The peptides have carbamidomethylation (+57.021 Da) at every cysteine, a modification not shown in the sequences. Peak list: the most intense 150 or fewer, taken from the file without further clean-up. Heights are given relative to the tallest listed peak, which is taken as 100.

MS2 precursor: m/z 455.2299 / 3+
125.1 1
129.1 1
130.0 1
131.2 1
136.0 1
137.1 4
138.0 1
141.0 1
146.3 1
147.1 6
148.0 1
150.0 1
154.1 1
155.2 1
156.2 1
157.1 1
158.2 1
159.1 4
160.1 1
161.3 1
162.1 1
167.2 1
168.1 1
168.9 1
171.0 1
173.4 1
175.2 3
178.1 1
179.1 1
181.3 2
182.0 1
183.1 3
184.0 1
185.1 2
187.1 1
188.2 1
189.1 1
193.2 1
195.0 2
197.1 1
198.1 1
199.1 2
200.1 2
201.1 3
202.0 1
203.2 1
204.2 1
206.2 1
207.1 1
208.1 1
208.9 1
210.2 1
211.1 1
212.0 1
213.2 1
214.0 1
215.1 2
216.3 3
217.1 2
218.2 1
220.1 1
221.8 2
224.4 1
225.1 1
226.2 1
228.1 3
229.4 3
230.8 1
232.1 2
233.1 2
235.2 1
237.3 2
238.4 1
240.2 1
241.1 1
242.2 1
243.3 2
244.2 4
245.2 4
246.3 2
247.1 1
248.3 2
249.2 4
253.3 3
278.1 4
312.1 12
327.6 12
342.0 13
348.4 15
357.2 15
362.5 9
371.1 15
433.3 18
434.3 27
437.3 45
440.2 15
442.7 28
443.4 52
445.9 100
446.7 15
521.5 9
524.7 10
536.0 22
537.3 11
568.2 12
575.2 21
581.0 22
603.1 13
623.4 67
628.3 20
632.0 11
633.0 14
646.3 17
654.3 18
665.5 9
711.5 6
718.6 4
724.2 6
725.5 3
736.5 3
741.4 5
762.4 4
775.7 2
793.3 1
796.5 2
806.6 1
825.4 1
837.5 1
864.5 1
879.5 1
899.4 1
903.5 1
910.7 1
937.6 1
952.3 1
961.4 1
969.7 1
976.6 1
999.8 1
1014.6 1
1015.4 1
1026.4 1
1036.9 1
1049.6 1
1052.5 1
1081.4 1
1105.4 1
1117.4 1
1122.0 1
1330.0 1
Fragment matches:
y1 147.1
y6 623.4
y6++ 312.1
y7 736.5
b4++ 229.4
b6 628.3
b7 741.4
b7++ 371.1
b9++ 443.4
b7-H2O++ 362.5
b9-H2O++ 434.3
y10++ or b11++ 536.0
Top hit: GHVYNGISGGQFK - confident, 99%
Modifications: none; Explained intensity: 29%; Protein: NERD domain-containing protein (NWMN_1679, A0A0H3K8W5); Position in protein: 163-175; Measured neutral mass: 1362.668 Da; Residues the ladder does not order: G1-Y4, N5-G6, S8-G9, G10-F12

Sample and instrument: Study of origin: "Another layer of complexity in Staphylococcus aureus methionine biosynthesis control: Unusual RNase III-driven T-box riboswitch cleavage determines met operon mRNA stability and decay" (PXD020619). Organism: Staphylococcus aureus subsp. aureus str. Newman. Sample details: strain: Newman; material: cells; medium: chemically defined medium without methionine; treatment: methionine addition after methionine deprivation; dose: 10 mM methionine. The proteins underwent trypsin digestion. Fragment masses are of low resolution, good to about 0.5 m/z.